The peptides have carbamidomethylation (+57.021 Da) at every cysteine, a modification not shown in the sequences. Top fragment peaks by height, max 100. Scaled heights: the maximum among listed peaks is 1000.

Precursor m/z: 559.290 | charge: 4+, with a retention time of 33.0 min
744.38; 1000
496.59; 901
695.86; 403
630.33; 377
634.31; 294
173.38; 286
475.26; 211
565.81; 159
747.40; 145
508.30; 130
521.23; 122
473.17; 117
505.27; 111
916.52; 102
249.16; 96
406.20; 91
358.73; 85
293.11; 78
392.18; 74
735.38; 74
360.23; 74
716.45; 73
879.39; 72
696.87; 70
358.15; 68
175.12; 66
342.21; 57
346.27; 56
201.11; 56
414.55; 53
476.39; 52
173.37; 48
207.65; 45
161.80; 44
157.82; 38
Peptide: IYEVEIPMEDVAEIKN(+0.98)GKR, near certain
Modifications: deamidation on N16 | Monoisotopic mass: 2233.1300 Da | Explained intensity: 82% | Bond coverage: 12 of 18 | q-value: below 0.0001 | Source protein: Transcription termination/antitermination protein NusG (nusG, A0A0D8FWQ0) | Location: 112-130 | Residues the ladder does not order: I1-E3, A12-E13, I14-K15, N16-K18
Fragment ions: 175.12 y1; 249.16 a2; 293.11 int(YE); 358.73 y6 2+; 392.18 int(YEV); 406.20 b3; 473.17 int(PMED); 475.26 y4; 496.59 y13 3+; 505.27 b4; 508.30 y9 2+; 521.23 int(YEVE); 565.81 y10 2+; 630.33 y11 2+; 634.31 b5; 695.86 y12 2+; 716.45 y6; 735.38 y13-H2O 2+; 744.38 y13 2+; 747.40 b6; 916.52 y8

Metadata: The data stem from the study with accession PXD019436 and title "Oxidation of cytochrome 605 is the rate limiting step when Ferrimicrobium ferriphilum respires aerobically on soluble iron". This one is from Ferrimicrobium acidiphilum DSM 19497. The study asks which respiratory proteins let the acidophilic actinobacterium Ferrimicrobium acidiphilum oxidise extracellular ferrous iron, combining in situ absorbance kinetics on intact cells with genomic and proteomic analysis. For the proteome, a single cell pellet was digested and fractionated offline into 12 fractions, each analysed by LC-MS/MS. Recorded for this sample: strain: DSM 19497; material: cells. Digestion of the proteins employed trypsin. The mass spectrometer used was Orbitrap Fusion, with HCD as the fragmentation method.